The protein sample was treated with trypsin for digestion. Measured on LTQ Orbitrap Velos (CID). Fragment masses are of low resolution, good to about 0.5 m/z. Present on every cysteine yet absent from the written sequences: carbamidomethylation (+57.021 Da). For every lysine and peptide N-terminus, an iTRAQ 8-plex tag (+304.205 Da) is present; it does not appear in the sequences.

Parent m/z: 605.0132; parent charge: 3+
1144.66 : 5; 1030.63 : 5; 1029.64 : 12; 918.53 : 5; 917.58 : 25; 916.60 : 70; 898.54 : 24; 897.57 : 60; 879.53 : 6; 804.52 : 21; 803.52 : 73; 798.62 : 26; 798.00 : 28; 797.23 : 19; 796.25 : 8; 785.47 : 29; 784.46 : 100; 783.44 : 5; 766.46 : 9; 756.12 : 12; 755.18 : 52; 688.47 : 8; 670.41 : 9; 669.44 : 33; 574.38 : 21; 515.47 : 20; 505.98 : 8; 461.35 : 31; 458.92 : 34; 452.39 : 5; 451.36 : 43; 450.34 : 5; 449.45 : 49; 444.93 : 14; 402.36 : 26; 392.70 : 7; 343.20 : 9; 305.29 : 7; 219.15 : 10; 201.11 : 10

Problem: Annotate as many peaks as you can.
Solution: y1 +K (451.36), y2 +W(diox) (669.44), y3 +D (784.46), y3(2+) (392.70), y4 +L (897.57), y4(2+) (449.45), y5(2+) +I (505.98), b2 +GV (461.35), b3 +I (574.38), b4 +N (688.47), b5 +D (803.52), b5(2+) (402.36), b6 +I (916.60), b6(2+) (458.92), b7 +L (1029.64), b7(2+) (515.47), b8 +D (1144.66), y3-18 (766.46), y4-18 (879.53), y1 M+1 (452.39), y2 M+1 (670.41), y3 M+1 (785.47), b5 M+1 (804.52), y4 M+1 (898.54), b6 M+1 (917.58), b7 M+1 (1030.63)

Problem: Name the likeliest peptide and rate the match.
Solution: GVINDILDW(diox)K [0.90]